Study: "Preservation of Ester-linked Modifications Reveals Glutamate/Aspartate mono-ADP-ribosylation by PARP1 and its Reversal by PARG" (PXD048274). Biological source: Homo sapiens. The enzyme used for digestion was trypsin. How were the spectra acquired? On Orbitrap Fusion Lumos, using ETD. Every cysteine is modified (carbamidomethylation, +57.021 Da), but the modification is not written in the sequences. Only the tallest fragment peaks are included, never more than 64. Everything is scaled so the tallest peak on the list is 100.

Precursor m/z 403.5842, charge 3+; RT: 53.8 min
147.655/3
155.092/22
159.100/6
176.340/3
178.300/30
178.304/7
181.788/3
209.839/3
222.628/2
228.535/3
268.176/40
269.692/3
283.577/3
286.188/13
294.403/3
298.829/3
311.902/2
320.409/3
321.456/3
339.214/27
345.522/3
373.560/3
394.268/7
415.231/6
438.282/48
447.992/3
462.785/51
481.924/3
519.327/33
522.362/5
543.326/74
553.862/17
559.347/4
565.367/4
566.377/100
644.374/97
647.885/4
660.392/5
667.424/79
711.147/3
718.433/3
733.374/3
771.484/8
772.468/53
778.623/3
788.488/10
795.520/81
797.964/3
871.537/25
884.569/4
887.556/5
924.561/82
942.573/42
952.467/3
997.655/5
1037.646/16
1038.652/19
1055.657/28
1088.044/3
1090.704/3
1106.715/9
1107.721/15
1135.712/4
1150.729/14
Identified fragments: 155.092 -> c1 | 268.176 -> c2 | 286.188 -> z3 | 339.214 -> c3 | 415.231 -> z4 | 438.282 -> c4 | 462.785 -> c8++ | 519.327 -> c9++ | 543.326 -> z5 | 559.347 -> y5 | 565.367 -> c5-H | 566.377 -> c5 | 644.374 -> z6 | 660.392 -> y6 | 667.424 -> c6 | 772.468 -> z7 | 788.488 -> y7 | 795.520 -> c7 | 871.537 -> z8 | 887.556 -> y8 | 924.561 -> c8 | 942.573 -> z9 | 1037.646 -> c9 | 1038.652 -> c9 iso1 | 1055.657 -> z10 | 1150.729 -> c10
Best match: HLAVKTKELLG
Assignment confidence: confident
Alternatives: -
Calculated monoisotopic mass: 1207.7289 Da
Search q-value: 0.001
Source protein: Ribosome-recycling factor, mitochondrial (MRRF, Q96E11)
Location: 252-262
Observed mass: 1207.731 Da